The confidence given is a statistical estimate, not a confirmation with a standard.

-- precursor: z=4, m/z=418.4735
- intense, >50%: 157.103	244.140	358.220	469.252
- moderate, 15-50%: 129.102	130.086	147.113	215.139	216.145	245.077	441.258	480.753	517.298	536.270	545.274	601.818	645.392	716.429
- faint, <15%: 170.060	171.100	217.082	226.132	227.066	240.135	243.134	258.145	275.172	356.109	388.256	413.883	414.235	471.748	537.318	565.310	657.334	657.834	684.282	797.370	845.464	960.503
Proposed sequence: RSPQLEDEAKELQK
P(correct): 99%
Modifications: none; Formula: C70H119N21O26; Share of listed intensity explained: 72%; Cleavages seen: 11 of 13; From protein: Proenkephalin-A (PENK, P01210); Neutral mass: 1669.865 Da; Stretches of unproven order: R1-S2, D7-E8
Assigned peaks: y1-H2O = 129.102; y1-NH3 = 130.086; y1 = 147.113; b3²⁺ = 171.100; int LE-CO = 215.139; a2 = 216.145; int ED-CO = 217.082; b2-H2O = 226.132; int ED-H2O = 227.066; int LE = 243.134; b2 = 244.140; int ED = 245.077; y2-NH3 = 258.145; y2 = 275.172; y3 = 388.256; y7-H2O²⁺ = 414.235; a4 = 441.258; b4 = 469.252; y8-H2O²⁺ = 471.748; y8²⁺ = 480.753; y4 = 517.298; y9-H2O²⁺ = 536.270; y9²⁺ = 545.274; b5-NH3 = 565.310; y10²⁺ = 601.818; y5 = 645.392; y11-NH3²⁺ = 657.334; y11-NH3²⁺ M+1 = 657.834; y6 = 716.429; y8 = 960.503

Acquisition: This sample is of Homo sapiens origin. enzyme=trypsin. Fragmentation by HCD.